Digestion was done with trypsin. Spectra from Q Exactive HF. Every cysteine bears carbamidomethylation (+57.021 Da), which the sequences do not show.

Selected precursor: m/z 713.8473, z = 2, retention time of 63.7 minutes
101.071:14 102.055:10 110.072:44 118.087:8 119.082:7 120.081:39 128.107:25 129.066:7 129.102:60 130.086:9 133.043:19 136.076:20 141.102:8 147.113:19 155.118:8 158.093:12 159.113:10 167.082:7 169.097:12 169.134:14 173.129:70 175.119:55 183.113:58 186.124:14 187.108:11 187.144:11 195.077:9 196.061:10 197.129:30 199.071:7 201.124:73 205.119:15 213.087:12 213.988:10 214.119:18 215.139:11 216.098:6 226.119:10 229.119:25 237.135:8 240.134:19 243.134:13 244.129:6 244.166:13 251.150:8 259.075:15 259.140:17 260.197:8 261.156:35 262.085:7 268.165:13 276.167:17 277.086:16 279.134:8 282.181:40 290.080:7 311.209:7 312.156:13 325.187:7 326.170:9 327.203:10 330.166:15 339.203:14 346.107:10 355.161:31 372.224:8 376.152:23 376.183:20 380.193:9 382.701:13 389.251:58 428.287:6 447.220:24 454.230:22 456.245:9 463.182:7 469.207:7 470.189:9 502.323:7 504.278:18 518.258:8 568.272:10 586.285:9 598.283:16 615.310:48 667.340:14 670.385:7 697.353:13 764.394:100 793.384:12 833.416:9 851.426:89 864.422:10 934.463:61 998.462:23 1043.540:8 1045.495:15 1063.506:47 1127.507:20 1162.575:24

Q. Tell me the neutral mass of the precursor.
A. M = (m/z − 1.00728) × 2 = 1425.680 Da.

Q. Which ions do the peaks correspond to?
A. y1 175.12, y2 276.17, y3 389.25, y4 504.28, y5 667.34, y6 764.39, y6^2 382.70, y7 851.43, y8 998.46, y9 1127.51, b2 201.12, y1-NH3 158.09, y2-NH3 259.14, y3-NH3 372.22, y7-H2O 833.42, y8-CH4SO 934.46, y9-CH4SO 1063.51, y10-CH4SO 1162.58, b2-H2O 183.11, b3-H2O 282.18, a2 173.13, int. TVE-H2O 312.16, int. TVE 330.17, int. VEM(+15.99) 376.15, int. SPYD 463.18, Imm-E 102.06, Imm-Y 136.08

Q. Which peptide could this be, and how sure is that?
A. VTVEM(+15.99)SPYDLTR
Confidence: 99%
Lower-ranked matches: none in contention

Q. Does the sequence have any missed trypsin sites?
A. No, none.

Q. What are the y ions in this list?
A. y1, y2, y3, y4, y5, y6, y7, y8 and y9.

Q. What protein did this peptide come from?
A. Translation initiation factor IF-1 (infA, P65118), residues 53 to 64.